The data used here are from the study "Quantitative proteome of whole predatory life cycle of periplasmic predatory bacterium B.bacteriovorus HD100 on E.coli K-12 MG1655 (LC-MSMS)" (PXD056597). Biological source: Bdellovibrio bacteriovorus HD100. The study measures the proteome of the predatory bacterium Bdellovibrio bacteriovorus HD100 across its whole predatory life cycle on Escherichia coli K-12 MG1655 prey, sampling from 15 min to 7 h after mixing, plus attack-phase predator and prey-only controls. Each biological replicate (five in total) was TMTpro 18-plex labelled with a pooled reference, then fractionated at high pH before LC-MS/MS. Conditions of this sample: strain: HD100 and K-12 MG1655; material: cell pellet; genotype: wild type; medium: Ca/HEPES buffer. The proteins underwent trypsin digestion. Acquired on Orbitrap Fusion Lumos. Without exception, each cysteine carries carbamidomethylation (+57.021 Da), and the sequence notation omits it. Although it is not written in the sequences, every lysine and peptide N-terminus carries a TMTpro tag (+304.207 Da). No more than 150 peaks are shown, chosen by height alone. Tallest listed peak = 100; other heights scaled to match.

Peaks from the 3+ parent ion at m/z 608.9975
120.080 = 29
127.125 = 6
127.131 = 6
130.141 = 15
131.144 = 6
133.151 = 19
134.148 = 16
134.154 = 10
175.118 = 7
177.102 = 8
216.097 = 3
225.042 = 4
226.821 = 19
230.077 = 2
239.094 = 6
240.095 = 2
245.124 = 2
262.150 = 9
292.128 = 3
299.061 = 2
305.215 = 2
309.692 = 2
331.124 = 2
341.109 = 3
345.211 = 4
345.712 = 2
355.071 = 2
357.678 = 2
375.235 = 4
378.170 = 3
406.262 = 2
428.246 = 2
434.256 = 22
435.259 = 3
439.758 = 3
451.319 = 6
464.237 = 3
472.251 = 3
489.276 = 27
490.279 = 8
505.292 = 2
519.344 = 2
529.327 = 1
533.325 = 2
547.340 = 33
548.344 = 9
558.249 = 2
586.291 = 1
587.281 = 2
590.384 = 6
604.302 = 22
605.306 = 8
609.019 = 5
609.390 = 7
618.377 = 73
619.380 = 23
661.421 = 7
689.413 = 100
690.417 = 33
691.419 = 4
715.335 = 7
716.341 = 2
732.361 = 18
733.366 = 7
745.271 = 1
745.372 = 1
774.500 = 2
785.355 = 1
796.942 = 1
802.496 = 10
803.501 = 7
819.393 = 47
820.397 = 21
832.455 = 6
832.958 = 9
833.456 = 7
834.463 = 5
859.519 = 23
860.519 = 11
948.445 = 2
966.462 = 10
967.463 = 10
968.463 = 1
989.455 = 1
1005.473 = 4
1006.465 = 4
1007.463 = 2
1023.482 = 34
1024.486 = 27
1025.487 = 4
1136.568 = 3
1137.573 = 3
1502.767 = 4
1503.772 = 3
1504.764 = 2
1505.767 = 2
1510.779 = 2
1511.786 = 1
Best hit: ELAALGFSQDNLSR [confident, 99%]
Molecular formula: C73[13C]7H130N20[15N]2O26 | Share of listed intensity explained: 85% | Protein match: protein-secreting ATPase (Bd1596, Q6MMN0) | Protein positions: 291-304
Fragment annotation:
689.413,b4
618.377,b3
819.393,y7
1023.482,y9
690.417,b4 M+1
547.340,b2
120.080,F immonium
489.276,y4
1024.486,y9 M+1
619.380,b3 M+1
859.519,b6
604.302,y5
434.256,b1
820.397,y7 M+1
133.151,tag reporter
732.361,y6
134.148,tag reporter
130.141,tag reporter
860.519,b6 M+1
966.462,y8
134.154,tag reporter
802.496,b5
967.463,y8 M+1
548.344,b2 M+1
262.150,y2
605.306,y5 M+1
490.279,y4 M+1
733.366,y6 M+1
175.118,y1
715.335,y6-NH3
661.421,a4
803.501,b5 M+1
127.131,tag reporter
590.384,a3
127.125,tag reporter
131.144,tag reporter
1006.465,y9-NH3
1005.473,y9-H2O
375.235,y3
691.419,b4 M+2
1025.487,y9 M+2
472.251,y4-NH3
435.259,b1 M+1
1137.573,y10 M+1
1136.568,y10
216.097,SQ internal
292.128,GFS internal
406.262,a1
245.124,y2-NH3
357.678,y6-H2O^2+
774.500,a5
230.077,DN internal
716.341,y6-NH3 M+1
587.281,y5-NH3
305.215,whole tag
948.445,y8-H2O
1007.463,y9-NH3 M+1
519.344,a2
331.124,SQD internal
968.463,y8 M+2
529.327,b2-H2O
586.291,y5-H2O